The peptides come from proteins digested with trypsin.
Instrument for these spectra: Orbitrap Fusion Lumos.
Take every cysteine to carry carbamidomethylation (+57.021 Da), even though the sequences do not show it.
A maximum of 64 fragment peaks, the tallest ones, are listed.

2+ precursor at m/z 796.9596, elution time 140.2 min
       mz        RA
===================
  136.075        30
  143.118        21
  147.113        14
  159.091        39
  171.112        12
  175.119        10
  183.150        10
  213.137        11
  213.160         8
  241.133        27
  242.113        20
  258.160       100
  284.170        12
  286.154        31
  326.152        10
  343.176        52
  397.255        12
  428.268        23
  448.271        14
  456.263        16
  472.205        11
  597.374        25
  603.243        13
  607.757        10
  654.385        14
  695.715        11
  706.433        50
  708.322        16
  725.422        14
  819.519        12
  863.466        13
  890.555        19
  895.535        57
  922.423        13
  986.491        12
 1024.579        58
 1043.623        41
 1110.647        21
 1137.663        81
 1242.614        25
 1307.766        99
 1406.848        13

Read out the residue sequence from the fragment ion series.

At charge 2+, a precursor m/z of 796.9596 gives a neutral mass of 1591.905 Da.

y ladder from the C-terminus, baseline water + proton = 19.018:
y1 147.113: +128.095 = K
y2 284.170: +137.057 = H
y3 397.255: +113.085 = L/I
y5 597.374: +200.119 = perhaps L/I + S, or T + V (order unknown)
y6 725.422: +128.048 = Q
y8 895.535: +170.113 = perhaps A + V, or G + L/I (order unknown)
y9 1024.579: +129.044 = E
y10 1137.663: +113.084 = L/I
y12 1307.766: +170.103 = perhaps A + V, or G + L/I (order unknown)
y13 1406.848: +99.082 = V
Delta (MH+ - last y): 186.06 = W

The b ladder begins at 1.007 (a proton) and is read from the N-terminus:
b2 286.154: +285.147 = perhaps E + R, or V + W (order unknown)
b3 343.176: +57.022 = G
b4 456.263: +113.087 = L/I

That gives WVGLLE[gap 170.113]Q[gap 200.119]LHK; these steps do not settle the rest. L is written for L/I.

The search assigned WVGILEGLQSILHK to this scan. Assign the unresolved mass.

170.113 = GL (calculated 170.106)
200.119 = SI (calculated 200.116)
Peptide mass: 1591.909 Da (calculated).

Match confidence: near certain, 99%
Matched peaks: 143.118 internal GI-CO; 147.113 y1; 159.091 immonium W; 171.112 internal GI; 258.160 a2; 284.170 y2; 286.154 b2; 343.176 b3; 397.255 y3; 428.268 a4; 448.271 y8++; 456.263 b4; 597.374 y5; 654.385 y12++; 725.422 y6; 895.535 y8; 1024.579 y9; 1137.663 y10; 1307.766 y12; 1406.848 y13